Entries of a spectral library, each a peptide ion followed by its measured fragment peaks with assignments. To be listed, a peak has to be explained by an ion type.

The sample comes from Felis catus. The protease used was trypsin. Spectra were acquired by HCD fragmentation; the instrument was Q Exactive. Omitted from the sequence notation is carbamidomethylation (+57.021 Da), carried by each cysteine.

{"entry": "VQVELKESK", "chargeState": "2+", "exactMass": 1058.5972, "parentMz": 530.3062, "peakList": [[101.071,34,"imm Q"],[102.055,34,"imm E"],[129.102,430,"y1-18"],[130.087,32,"y1-17"],[147.113,90,"y1"],[200.139,128,"a2"],[211.108,455,"b2-17"],[216.135,35,"y2-18"],[228.134,999,"b2"],[229.118,92,"VE internal"],[234.145,320,"y2"],[242.186,101,"LK internal"],[327.202,76,"b3"],[345.178,87,"y3-18"],[363.187,93,"y3"],[371.229,37,"ELK internal"],[471.768,377,"y8-18^2"],[472.263,342,"y8-17^2"],[491.281,138,"y4"],[500.274,40,"ELKE internal"],[521.298,30,"prec-18^2"],[604.364,220,"y5"],[715.400,45,"y6-18"],[733.409,320,"y6"],[808.453,34,"b7-18"],[826.471,35,"b7"],[832.478,949,"y7"],[943.506,98,"y8-17"],[960.532,43,"y8"]]}
Match confidence: high

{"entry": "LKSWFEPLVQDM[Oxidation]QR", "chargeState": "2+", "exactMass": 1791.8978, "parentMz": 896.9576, "peakList": [[120.081,66,"imm F"],[175.119,130,"y1"],[242.186,429,"b2"],[311.207,88,"b3-18"],[329.218,223,"b3"],[386.212,111,"y3-64"],[421.186,185,"SWF internal"],[450.213,192,"y3"],[487.303,73,"a4"],[501.756,81,"y8^2"],[515.299,95,"b4"],[550.228,95,"SWFE internal"],[565.237,60,"y4"],[693.298,196,"y5"],[728.368,66,"y6-64"],[791.407,158,"b6"],[840.421,71,"y13^2"],[864.957,147,"prec-64^2"],[865.459,205,"prec-64^2+i"],[938.505,669,"y8-64"],[1002.503,999,"y8"],[1067.547,207,"y9-64"],[1131.547,336,"y9"],[1214.616,190,"y10-64"],[1278.613,296,"y10"],[1400.693,86,"y11-64"],[1464.696,84,"y11"],[1487.727,175,"y12-64"],[1551.727,192,"y12"]]}
Match confidence: high

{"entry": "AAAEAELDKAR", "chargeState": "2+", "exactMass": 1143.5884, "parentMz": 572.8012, "peakList": [[102.055,153,"imm E"],[112.087,51,"imm R-17"],[115.087,504,"a2"],[143.082,936,"b2"],[173.092,210,"AE-28 internal"],[175.119,215,"y1"],[201.087,537,"AE internal"],[214.119,478,"b3"],[246.156,50,"y2"],[272.124,218,"AAE internal"],[315.167,85,"a4"],[343.161,156,"b4"],[374.251,332,"y3"],[401.170,41,"AEAE internal"],[401.724,181,"y7^2"],[457.240,150,"y8-18^2"],[466.247,163,"y8^2"],[489.277,242,"y4"],[501.763,610,"y9^2"],[537.284,190,"y10^2"],[602.361,432,"y5"],[731.404,549,"y6"],[802.442,999,"y7"],[931.485,370,"y8"],[1002.524,355,"y9"]]}
Match confidence: high

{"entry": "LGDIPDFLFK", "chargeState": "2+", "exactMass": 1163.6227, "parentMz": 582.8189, "peakList": [[120.081,63,"imm F"],[129.102,45,"y1-18"],[130.086,24,"y1-17"],[143.118,73,"a2"],[147.113,53,"y1"],[171.113,202,"b2"],[201.123,224,"DI-28 internal"],[213.086,78,"PD internal"],[229.118,17,"DI internal"],[233.165,19,"FL-28 internal"],[258.145,40,"a3"],[261.161,29,"FL internal"],[286.140,999,"b3"],[294.181,107,"y2"],[360.155,279,"PDF internal"],[371.229,237,"a4"],[376.186,17,"DFL internal"],[383.710,38,"y6^2"],[399.224,15,"b4"],[407.265,59,"y3"],[473.239,160,"IPDF internal"],[554.334,144,"y4"],[620.310,66,"PDFLF internal"],[669.361,37,"y5"],[748.397,25,"y6-18"],[758.370,14,"b7"],[766.413,641,"y6"],[879.494,78,"y7"],[994.527,57,"y8"],[1051.547,161,"y9"]]}
Match confidence: high